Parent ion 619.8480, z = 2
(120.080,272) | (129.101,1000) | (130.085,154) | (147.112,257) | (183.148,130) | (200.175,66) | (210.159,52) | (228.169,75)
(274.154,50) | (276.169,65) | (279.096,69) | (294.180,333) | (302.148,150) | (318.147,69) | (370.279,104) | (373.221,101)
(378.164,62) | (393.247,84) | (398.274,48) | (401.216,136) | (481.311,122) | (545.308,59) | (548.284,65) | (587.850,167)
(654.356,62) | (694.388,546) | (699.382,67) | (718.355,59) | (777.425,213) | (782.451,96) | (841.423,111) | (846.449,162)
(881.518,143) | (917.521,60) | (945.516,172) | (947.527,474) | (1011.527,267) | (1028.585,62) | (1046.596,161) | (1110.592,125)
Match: KVGIM(ox)PGFVFK - 99%
Mods: oxidation on M5 | Elemental formula: C60H95N13O13S | Monoisotopic mass: 1237.6893 Da | Precursor mass error: -6.3 ppm | Intensity explained: 92% | Bond coverage: 8 of 10 | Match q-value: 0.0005 | Protein's organism: Flavobacterium johnsoniae | Order not shown by the fragments: G3-I4, P6-G7
Interpreted peaks:
(120.080,272) = immonium F | (129.101,1000) = y_1-18 | (130.085,154) = y_1-17 | (147.112,257) = y_1 | (183.148,130) = unassigned | (200.175,66) = a_2 | (210.159,52) = b_2-18 | (228.169,75) = b_2
(274.154,50) = unassigned | (276.169,65) = y_2-18 | (279.096,69) = unassigned | (294.180,333) = y_2 | (302.148,150) = internal PGF | (318.147,69) = internal GIM(ox) | (370.279,104) = a_4 | (373.221,101) = unassigned
(378.164,62) = unassigned | (393.247,84) = y_3 | (398.274,48) = b_4 | (401.216,136) = internal PGFV | (481.311,122) = b_5-64 | (545.308,59) = b_5 | (548.284,65) = internal PGFVF | (587.850,167) = precursor-64^2
(654.356,62) = unassigned | (694.388,546) = y_6 | (699.382,67) = b_7 | (718.355,59) = unassigned | (777.425,213) = y_7-64 | (782.451,96) = b_8-64 | (841.423,111) = y_7 | (846.449,162) = b_8
(881.518,143) = b_9-64 | (917.521,60) = a_9 | (945.516,172) = b_9 | (947.527,474) = y_9-64 | (1011.527,267) = y_9 | (1028.585,62) = b_10-64 | (1046.596,161) = y_10-64 | (1110.592,125) = y_10

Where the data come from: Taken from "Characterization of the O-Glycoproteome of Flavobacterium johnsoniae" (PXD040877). The sample is from Flavobacterium johnsoniae UW101. Conditions of this sample: strain: UW101; material: soluble fraction; extract: SDS-PAGE gel bands, trypsin digest. Protein digestion was performed with trypsin. Instrument | Orbitrap Fusion Lumos.